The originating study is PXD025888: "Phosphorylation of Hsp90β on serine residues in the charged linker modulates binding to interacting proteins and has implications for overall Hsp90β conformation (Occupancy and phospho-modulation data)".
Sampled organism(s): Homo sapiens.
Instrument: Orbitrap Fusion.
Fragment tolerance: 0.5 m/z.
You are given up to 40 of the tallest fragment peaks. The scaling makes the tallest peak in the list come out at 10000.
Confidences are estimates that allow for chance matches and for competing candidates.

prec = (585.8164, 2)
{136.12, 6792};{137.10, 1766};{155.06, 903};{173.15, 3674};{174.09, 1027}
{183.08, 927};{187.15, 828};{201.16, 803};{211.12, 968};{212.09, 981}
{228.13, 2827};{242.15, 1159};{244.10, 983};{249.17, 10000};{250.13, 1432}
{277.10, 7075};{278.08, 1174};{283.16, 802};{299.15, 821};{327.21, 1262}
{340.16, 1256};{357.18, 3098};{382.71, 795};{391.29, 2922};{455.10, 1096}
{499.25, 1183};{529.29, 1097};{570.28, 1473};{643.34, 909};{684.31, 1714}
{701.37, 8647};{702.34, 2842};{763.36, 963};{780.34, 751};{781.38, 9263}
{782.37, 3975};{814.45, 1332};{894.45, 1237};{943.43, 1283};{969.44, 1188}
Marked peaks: [(155.06, "y1 +K[Label:13C(6)15N(2)]"), (327.21, "y3 +AT"), (499.25, "y5 +GD"), (570.28, "y6 +A"), (684.31, "y7 +N"), (781.38, "y8 +P"), (391.29, "y8^2"), (894.45, "y9 +I"), (277.10, "b2 +YL"), (763.36, "y8-H2O"), (249.17, "a2"), (782.37, "y8 iso1")]
Peptide call: YLIPNAGDATK[Label:13C(6)15N(2)]
ID confidence: 99%
Other candidates: none found
Formula: C46[13C]6H83N11[15N]2O17
Monoisotopic mass: 1169.6172 Da
Precursor mass error: +0.9 ppm
Share of listed intensity explained: 45%
Bond coverage: 7 of 10
Organism: Homo sapiens
Residues whose order the peaks leave open: Y1-L2, G7-D8, A9-T10